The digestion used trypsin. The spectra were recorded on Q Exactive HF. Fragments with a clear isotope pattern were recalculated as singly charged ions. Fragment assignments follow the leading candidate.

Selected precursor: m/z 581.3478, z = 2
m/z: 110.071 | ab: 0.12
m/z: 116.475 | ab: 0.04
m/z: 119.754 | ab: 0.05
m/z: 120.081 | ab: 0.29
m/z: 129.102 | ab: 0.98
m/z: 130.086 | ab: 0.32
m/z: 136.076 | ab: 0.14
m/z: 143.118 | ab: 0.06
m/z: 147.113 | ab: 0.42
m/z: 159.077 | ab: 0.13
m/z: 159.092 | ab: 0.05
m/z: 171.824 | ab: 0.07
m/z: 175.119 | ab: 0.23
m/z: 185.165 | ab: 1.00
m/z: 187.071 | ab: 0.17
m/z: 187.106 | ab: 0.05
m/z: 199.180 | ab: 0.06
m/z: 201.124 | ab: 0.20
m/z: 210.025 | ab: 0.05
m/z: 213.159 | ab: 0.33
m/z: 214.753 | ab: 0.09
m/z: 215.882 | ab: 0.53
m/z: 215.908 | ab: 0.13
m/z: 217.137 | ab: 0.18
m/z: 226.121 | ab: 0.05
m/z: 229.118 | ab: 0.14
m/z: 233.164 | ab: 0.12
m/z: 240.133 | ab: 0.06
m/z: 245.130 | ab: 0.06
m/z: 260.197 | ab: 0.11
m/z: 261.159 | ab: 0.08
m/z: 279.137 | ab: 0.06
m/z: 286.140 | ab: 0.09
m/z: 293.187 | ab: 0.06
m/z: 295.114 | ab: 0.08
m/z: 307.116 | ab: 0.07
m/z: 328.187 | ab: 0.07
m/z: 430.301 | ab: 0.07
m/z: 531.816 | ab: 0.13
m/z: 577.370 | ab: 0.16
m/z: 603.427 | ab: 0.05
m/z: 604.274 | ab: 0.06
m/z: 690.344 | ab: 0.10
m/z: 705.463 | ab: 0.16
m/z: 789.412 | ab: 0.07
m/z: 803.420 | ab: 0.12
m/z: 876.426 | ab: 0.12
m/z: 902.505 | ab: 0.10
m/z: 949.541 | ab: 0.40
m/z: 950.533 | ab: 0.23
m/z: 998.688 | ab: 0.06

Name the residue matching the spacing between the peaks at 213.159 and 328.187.
The residue matching the gap of 115.028 is aspartate (D), residue mass 115.027.

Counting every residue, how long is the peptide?
10 amino acid residues.

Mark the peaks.
147.113 = y1, 260.197 = y2, 430.301 = y4, 577.370 = y5, 705.463 = y6, 949.541 = y8, 531.816 = y9^2, 213.159 = b2, 328.187 = b3, 789.412 = b7, 902.505 = b8, 129.102 = y1-H2O, 130.086 = y1-NH3, 185.165 = a2, 201.124 = internal LD-CO, 229.118 = internal LD, 120.081 = immonium F

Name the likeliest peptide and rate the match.
1. VLDQ(deam)KFGIIK	0.99

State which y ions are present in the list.
y1, y2, y4, y5, y6, y8 and y9.